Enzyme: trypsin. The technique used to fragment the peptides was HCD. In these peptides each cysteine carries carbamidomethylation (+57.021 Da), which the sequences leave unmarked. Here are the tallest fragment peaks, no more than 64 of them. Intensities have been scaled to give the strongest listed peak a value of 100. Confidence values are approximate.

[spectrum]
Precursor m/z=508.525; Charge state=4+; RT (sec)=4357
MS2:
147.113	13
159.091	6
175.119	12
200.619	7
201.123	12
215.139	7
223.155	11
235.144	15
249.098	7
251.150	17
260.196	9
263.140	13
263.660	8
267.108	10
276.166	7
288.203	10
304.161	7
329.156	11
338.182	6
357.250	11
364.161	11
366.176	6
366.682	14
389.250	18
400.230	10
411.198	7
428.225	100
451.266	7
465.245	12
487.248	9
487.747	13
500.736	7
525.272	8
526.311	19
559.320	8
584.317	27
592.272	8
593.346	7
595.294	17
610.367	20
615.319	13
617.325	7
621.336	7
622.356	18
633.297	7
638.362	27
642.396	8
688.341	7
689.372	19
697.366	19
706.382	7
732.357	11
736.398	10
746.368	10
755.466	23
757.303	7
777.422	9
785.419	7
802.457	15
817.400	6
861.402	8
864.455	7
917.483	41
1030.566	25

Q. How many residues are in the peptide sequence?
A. It contains 16 residues.

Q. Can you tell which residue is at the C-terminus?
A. Arginine [R].

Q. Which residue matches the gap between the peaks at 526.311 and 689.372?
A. The step is 163.061; tyrosine (Y) has residue mass 163.063 and matches it.

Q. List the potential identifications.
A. [Carbamyl]-REVPIPEHIDIYHLTR 0.99

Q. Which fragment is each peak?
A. {"b3": 428.225, "y7": 917.483, "y9++": 584.317, "b5": 638.362, "y8": 1030.566, "a5": 610.367, "y11++": 697.366, "y5": 689.372, "y4": 526.311, "y3": 389.250, "HI internal": 251.150, "y6": 802.457, "b4++": 263.140, "b10++": 615.319, "y1": 175.119, "y11+++": 465.245, "PEH internal": 364.161, "HI-CO internal": 223.155, "b2": 329.156, "EH internal": 267.108, "a3": 400.230, "b4": 525.272, "PEHID internal": 592.272, "y4++": 263.660, "y2": 276.166, "LT internal": 215.139, "EH-H2O internal": 249.098, "b3-NH3": 411.198, "b5-NH3": 621.336, "b7": 864.455, "HID internal": 366.176}

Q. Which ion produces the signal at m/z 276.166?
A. That's y2 at m/z 276.166, in other words the last 2 residues (TR), charge 1+.

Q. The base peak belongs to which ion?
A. That's b3 at m/z 428.225, in other words the first 3 residues (REV), charge 1+.